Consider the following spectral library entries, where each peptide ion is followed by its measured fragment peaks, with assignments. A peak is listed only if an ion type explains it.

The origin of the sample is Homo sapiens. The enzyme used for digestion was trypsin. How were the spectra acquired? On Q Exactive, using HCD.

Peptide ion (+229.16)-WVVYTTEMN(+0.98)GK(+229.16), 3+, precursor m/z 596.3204
102.055 5 E immonium
104.053 9 M immonium
136.076 44 Y immonium
230.170 43 whole tag
231.098 7 TE internal
376.276 28 y1
388.255 4 a1
416.250 23 b1
433.298 58 y2
487.324 4 a2
515.319 58 b2
531.299 6 y3-NH3
548.325 80 y3
586.392 5 a3
614.388 100 b3
679.366 35 y4
749.458 5 a4
777.450 29 b4
790.398 5 y5-H2O
808.405 4 y5
860.489 12 b5-H2O
878.500 11 b5
961.535 13 b6-H2O
979.538 4 b6
Confidence in the match: firm

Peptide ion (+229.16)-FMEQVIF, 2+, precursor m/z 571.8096
101.071 4 Q immonium
102.055 1 E immonium
104.053 1 M immonium
120.081 8 F immonium
166.086 8 y1
230.170 6 whole tag
240.098 2 EQ-H2O internal
258.109 2 EQ internal
279.170 5 y2
349.244 3 a1
377.239 17 b1
389.150 1 MEQ internal
480.286 2 a2
508.280 28 b2
609.329 7 a3
637.323 61 b3
737.387 25 a4
765.382 100 b4
836.456 10 a5
864.450 15 b5
Confidence in the match: firm

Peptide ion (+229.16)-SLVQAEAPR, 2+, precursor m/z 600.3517
102.055 6 E immonium
112.087 6 R-NH3 immonium
158.092 9 y1-NH3
175.119 49 y1
230.170 100 whole tag
255.145 34 y2-NH3
272.172 13 y2
317.202 14 b1
327.664 7 y6-NH3(2+)
343.209 35 y3
430.286 23 b2
529.355 23 b3
657.414 29 b4
671.347 10 y6
728.451 24 b5
770.415 11 y7
829.500 7 a6
857.494 28 b6
883.500 14 y8
928.531 14 b7
Confidence in the match: firm

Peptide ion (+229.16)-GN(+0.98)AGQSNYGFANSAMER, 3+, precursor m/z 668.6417
120.081 74 F immonium
136.076 100 Y immonium
158.093 11 y1-NH3
175.119 68 y1
177.102 11 GF-CO internal
186.087 16 GQ internal
202.082 22 SN internal
205.097 11 GF internal
221.092 8 YG internal
230.170 68 whole tag
255.109 10 GQS-H2O internal
273.119 13 GQS internal
287.135 10 y2-NH3
304.162 9 y2
402.219 82 b2
418.176 9 y3-NH3
435.203 11 y3
473.256 59 b3
506.239 13 y4
530.278 52 b4
593.272 29 y5
630.344 28 a5
658.337 68 b5
690.290 9 y6-NH3
707.315 55 y6
727.361 22 b6-H2O
745.370 26 b6
761.328 13 y7-NH3
778.353 88 y7
831.417 13 a7
859.412 66 b7
925.421 40 y8
965.419 9 y9-NH3
982.443 89 y9
1062.471 22 b9-NH3
1079.497 26 b9
1145.506 29 y10
Confidence in the match: firm